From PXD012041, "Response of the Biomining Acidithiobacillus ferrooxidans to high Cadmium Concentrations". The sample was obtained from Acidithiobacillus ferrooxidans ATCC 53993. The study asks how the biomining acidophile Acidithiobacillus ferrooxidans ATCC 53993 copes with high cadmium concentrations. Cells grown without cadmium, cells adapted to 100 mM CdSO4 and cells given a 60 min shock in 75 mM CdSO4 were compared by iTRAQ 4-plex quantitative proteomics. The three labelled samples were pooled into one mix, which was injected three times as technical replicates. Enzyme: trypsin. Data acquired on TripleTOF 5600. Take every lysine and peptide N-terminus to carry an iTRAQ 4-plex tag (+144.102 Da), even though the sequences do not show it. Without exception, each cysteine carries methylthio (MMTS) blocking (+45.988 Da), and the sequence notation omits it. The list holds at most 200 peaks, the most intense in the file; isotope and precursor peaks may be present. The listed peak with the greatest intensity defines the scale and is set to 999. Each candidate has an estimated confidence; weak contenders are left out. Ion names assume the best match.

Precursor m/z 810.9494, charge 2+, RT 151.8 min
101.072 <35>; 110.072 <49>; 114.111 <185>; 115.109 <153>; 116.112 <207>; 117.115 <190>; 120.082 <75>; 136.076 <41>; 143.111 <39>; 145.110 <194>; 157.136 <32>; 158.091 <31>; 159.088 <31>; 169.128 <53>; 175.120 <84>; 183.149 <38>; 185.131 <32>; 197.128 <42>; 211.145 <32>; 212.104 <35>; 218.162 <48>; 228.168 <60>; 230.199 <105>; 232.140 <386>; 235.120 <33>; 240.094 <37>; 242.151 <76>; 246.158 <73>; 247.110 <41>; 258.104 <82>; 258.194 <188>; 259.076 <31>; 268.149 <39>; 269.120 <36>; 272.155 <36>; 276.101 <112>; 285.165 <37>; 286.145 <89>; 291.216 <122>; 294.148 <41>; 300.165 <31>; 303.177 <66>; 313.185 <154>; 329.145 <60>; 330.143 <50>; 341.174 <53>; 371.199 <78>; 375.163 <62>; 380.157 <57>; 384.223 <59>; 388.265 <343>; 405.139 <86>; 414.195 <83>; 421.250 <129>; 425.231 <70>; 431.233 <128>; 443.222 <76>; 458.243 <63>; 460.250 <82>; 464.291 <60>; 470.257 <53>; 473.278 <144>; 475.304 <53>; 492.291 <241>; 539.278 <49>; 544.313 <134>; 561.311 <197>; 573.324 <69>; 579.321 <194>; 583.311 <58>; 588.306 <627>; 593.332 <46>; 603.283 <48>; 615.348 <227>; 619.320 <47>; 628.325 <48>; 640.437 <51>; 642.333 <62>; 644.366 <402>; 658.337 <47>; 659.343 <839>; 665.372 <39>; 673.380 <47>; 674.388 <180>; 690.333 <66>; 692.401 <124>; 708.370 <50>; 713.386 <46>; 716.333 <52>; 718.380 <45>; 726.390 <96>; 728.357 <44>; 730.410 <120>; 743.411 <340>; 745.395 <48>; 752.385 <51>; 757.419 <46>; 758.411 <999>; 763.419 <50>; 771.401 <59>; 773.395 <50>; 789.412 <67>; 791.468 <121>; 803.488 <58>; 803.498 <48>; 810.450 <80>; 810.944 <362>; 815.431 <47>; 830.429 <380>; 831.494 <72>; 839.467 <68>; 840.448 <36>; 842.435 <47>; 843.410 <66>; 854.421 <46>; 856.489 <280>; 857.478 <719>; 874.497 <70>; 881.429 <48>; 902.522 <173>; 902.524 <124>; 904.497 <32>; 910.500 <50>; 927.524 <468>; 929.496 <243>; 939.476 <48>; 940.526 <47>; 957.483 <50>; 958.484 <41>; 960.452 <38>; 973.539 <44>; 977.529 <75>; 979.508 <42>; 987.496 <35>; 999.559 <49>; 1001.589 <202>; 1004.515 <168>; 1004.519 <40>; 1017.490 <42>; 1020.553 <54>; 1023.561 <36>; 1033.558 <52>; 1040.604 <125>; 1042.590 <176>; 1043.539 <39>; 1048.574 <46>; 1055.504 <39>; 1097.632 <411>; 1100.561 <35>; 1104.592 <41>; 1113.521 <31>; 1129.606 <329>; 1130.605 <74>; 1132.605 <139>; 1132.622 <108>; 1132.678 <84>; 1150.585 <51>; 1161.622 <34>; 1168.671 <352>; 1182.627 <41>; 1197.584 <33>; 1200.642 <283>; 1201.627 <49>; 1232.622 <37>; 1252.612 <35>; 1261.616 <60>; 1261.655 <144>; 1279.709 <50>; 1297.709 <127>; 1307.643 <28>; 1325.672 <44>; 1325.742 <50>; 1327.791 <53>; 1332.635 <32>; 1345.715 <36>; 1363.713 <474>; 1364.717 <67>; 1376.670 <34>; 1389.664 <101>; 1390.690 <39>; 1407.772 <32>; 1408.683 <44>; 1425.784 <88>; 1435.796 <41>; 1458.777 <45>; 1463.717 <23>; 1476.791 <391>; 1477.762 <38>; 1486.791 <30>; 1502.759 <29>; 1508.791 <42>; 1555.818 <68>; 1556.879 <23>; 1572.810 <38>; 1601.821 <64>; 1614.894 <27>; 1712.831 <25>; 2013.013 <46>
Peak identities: 175.120 [y1], 232.140 [y2], 460.250 [y4], 573.324 [y5], 644.366 [y6], 830.429 [y8], 929.496 [y9], 1042.590 [y10], 1129.606 [y11], 1200.642 [y12], 1363.713 [y13], 258.194 [b1], 421.250 [b2], 492.291 [b3], 579.321 [b4], 692.401 [b5], 791.468 [b6], 977.529 [b8], 1048.574 [b9], 158.091 [y1-NH3], 330.143 [y3-NH3], 443.222 [y4-NH3], 371.199 [y7-H2O++], 1182.627 [y12-H2O], 1345.715 [y13-H2O], 561.311 [b4-H2O], 674.388 [b5-H2O], 230.199 [a1], 464.291 [a3], 810.944 [prec++], 258.104 [internal ADA], 272.155 [internal ASL], 136.076 [imm(Y)], 145.110 [intact tag], 114.111 [reporter ion], 115.109 [reporter ion], 116.112 [reporter ion], 117.115 [reporter ion], 1130.605 [y11 iso1], 1364.717 [y13 iso1]
Assignment: LYASLVADAILDGR
How sure: 99%
Molecular formula: C70[13C]3H121N18[15N]O22
Calculated mass: 1619.9005 Da
Matched intensity: 31%
Backbone bonds with an ion: 11 of 13
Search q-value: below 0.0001
Taxon: Acidithiobacillus ferrooxidans
Measured neutral mass: 1619.884 Da
Residues the ladder does not order: A7-D8, L11-D12